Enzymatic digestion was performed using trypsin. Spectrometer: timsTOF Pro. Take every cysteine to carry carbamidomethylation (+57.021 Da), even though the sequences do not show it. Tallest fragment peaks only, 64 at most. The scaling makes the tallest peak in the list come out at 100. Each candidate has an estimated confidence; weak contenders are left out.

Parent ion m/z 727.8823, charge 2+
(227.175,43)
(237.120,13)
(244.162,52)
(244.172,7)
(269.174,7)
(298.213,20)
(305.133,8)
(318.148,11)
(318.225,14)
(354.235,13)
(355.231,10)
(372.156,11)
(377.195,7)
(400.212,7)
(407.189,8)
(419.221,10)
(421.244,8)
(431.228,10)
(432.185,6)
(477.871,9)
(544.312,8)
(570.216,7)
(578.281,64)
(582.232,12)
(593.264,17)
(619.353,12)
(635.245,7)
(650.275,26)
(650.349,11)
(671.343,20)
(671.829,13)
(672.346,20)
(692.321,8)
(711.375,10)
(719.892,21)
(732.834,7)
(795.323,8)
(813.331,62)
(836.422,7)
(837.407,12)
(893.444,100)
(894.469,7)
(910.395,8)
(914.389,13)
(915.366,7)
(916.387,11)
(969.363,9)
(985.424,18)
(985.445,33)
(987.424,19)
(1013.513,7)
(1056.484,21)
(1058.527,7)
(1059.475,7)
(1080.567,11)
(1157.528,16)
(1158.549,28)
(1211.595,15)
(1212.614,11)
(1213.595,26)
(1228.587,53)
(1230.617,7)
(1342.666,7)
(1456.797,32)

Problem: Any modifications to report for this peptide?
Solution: No.

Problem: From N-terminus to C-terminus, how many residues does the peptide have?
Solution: The peptide has 13 residues.

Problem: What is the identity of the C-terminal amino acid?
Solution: Lysine, symbol K.

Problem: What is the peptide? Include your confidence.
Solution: ILATYGGEYKDPK [firm, 99%]

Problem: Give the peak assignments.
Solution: {"y2+": 244.162, "y5+": 650.349, "y7+": 836.422, "y8+": 893.444, "y9+": 1056.484, "y10+": 1157.528, "y11+": 1228.587, "y12++": 671.343, "b2+": 227.175, "b3+": 298.213, "b6+": 619.353, "b11+": 1211.595, "b5-H2O+": 544.312}

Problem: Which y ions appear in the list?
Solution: y2, y5, y7, y8, y9, y10, y11 and y12.

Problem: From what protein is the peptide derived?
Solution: Hypothetical peptidase (BruAb1_1746, Q57BC0), residues 67 to 79.

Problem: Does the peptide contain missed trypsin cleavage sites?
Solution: No cut occurred after K10, so the count is 1.

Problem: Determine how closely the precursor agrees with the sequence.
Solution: Theory gives m/z 727.8799; the error is then +3.3 ppm.